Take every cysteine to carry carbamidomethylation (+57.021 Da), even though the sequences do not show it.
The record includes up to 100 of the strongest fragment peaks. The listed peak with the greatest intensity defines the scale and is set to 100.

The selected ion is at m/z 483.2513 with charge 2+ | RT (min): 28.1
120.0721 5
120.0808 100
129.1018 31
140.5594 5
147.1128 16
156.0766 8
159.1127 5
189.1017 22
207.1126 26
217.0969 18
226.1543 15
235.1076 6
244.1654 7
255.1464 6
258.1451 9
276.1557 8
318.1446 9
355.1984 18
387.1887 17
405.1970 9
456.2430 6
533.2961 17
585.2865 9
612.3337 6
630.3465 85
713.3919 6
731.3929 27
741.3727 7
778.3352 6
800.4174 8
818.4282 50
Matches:
* FSTPKEEK 99%
Modified residues: none
Theoretical neutral mass: 964.4866 Da
Explained intensity: 85%
From protein: Gem-associated protein 4 (GEMIN4, P57678)
Taxon: Homo sapiens
Observed mass: 964.488 Da
Identified fragments:
147.1128,y1
276.1557,y2
405.1970,y3
533.2961,y4
630.3465,y5
731.3929,y6
818.4282,y7
235.1076,b2
129.1018,y1-H2O
258.1451,y2-H2O
387.1887,y3-H2O
612.3337,y5-H2O
800.4174,y7-H2O
217.0969,b2-H2O
318.1446,b3-H2O
207.1126,a2
226.1543,internal PK
355.1984,internal PKE
456.2430,internal TPKE
120.0808,Imm-F

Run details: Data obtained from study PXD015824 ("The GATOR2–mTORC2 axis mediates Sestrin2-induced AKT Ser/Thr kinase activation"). Species of origin: Homo sapiens. Sample details: strain: HepG2; material: cell lysate; extract: anti-Flag pull-down; time: 24 h after adenovirus. The digesting enzyme was trypsin. These are HCD spectra acquired on Orbitrap Fusion.